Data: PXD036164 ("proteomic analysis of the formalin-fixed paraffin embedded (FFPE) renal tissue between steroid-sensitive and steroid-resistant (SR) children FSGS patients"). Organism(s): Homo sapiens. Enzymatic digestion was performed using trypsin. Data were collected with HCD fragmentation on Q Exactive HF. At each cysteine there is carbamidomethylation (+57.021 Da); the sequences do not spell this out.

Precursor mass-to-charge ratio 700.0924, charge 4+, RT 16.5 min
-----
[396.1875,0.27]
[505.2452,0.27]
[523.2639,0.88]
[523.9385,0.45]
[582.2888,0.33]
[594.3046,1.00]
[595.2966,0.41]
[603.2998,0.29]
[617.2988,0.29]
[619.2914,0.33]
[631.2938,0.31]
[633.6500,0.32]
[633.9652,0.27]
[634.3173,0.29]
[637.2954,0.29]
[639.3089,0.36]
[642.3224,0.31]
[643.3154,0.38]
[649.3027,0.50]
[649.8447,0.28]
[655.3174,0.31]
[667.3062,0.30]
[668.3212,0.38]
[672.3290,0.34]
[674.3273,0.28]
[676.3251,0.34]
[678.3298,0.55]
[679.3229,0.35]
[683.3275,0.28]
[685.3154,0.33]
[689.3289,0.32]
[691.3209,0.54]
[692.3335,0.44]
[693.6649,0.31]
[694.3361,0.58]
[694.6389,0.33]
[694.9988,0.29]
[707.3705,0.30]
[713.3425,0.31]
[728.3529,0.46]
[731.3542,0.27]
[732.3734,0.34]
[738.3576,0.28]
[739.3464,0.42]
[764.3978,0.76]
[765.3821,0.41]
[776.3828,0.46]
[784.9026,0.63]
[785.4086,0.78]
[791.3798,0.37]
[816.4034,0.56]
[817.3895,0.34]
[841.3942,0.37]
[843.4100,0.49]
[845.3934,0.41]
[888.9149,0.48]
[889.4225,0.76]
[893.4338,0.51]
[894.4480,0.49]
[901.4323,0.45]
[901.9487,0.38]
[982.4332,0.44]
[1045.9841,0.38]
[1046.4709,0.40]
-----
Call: AGPAHAGHTAPM[Oxidation]RPSYSAQEGLAGYQR
P(correct): 90%
Mods: oxidation on M12; Molecular formula: C119H181N39O38S; Calculated monoisotopic mass: 2796.3150 Da; Share of listed intensity explained: 23%; Bonds covered: 8 of 26; Source protein: Tensin-1 (TNS1, Q9HBL0); Residues: 692-718
Annotated peaks: 505.25: b6, 523.26: y4, 594.30: y5, 676.33: b14-NH3(2+), 707.37: y6, 728.35: b15(2+), 764.40: y7, 888.91: b18(2+), 889.42: b18(2+) 13C, 893.43: y8, 1045.98: b21(2+)